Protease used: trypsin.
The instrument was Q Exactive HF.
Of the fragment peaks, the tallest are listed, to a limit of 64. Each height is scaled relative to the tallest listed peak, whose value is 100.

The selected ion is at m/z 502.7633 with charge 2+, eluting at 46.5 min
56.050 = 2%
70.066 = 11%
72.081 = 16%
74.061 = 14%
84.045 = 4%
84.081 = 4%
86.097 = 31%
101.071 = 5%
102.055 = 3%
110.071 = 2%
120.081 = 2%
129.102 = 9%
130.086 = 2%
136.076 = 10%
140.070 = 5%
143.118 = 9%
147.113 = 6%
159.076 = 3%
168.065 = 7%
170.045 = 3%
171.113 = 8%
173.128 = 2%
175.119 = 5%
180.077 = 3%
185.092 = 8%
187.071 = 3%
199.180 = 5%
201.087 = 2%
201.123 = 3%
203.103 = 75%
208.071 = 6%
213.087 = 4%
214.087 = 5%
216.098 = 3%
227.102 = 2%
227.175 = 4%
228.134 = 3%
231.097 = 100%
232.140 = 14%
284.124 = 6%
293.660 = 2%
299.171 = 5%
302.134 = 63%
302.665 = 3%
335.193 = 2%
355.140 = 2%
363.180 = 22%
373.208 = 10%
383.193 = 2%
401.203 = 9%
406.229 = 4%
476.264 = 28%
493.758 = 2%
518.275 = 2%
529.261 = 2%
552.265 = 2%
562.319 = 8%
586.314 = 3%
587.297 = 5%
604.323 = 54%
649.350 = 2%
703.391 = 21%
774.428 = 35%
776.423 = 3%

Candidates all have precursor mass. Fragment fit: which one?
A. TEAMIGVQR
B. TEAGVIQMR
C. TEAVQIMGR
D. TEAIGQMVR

C, peptide TEAVQIMGR. Count of matched b and y ions: 5 for A, 5 for B, 12 for C and 5 for D.

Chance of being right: 0.99
Ions assigned:
  231.097 b2
  203.103 a2
  302.134 b3
  604.323 y5
  774.428 y7
  86.097 Imm-L/I
  476.264 y4
  363.180 y3
  703.391 y6
  72.081 Imm-V
  232.140 y2
  74.061 a1
  373.208 a4
  401.203 b4
  143.118 internal AV-CO
  171.113 internal AV
  284.124 b3-H2O
  101.071 Imm-Q
  175.119 y1
  587.297 y5-NH3
  299.171 internal AVQ
  84.045 Imm-E-H2O
  213.087 b2-H2O
  228.134 internal VQ
  102.055 Imm-E
  302.665 y5^2+
  529.261 b5
  493.758 precursor-H2O^2+
  201.087 internal EA
  383.193 b4-H2O